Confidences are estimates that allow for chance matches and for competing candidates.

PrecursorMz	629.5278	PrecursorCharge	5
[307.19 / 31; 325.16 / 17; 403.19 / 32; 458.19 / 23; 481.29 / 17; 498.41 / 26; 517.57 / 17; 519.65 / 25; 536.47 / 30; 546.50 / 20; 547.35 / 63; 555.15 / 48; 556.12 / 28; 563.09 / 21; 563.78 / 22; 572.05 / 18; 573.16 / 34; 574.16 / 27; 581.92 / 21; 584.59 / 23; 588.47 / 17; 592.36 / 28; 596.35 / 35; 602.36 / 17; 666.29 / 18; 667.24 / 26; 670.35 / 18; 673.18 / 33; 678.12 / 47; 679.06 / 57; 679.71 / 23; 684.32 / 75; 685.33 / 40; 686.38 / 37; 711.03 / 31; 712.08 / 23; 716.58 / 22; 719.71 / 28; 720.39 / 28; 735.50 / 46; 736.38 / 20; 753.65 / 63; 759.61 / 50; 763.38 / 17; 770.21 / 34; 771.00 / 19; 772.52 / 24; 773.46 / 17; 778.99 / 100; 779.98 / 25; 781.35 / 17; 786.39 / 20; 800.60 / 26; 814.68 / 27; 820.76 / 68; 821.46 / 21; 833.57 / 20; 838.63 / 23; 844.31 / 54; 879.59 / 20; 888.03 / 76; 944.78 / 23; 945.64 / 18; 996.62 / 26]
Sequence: LLSQNQPSQIFLSMSDNFRPVQPLNNR (confidence 99%)
Formula: C137H219N41O42S
Monoisotopic mass: 3142.5982 Da
Bonds covered: 13 of 26
Observed mass: 3142.603 Da
Peak annotations:
| m/z | ion |
|---|---|
| 403.19 | y3 |
| 547.35 | y9 2+ |
| 678.12 | y11 2+ |
| 735.50 | y12 2+ |
| 778.99 | y13 2+ |
| 844.31 | y14 2+ |
| 888.03 | y15 2+ |
| 944.78 | y16 2+ |
| 679.06 | y17 3+ |
| 759.61 | y19 3+ |
| 820.76 | y21 3+ |
| 684.32 | b6 |
| 781.35 | b7 |
| 996.62 | b9 |
| 666.29 | b6-H2O |
| 763.38 | b7-H2O |
| 685.33 | b6 isotope |

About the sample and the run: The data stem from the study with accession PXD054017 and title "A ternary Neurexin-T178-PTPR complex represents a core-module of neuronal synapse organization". The study's record names Mus musculus and Rattus norvegicus. Conditions of this sample: material: brain membrane fraction; treatment: affinity purification with anti-NRX1-3; method: Orbitrap Elite, CID top10. The peptides result from digestion with trypsin. Which fragmentation method? CID. Expect fragment mass errors of up to 0.5 m/z.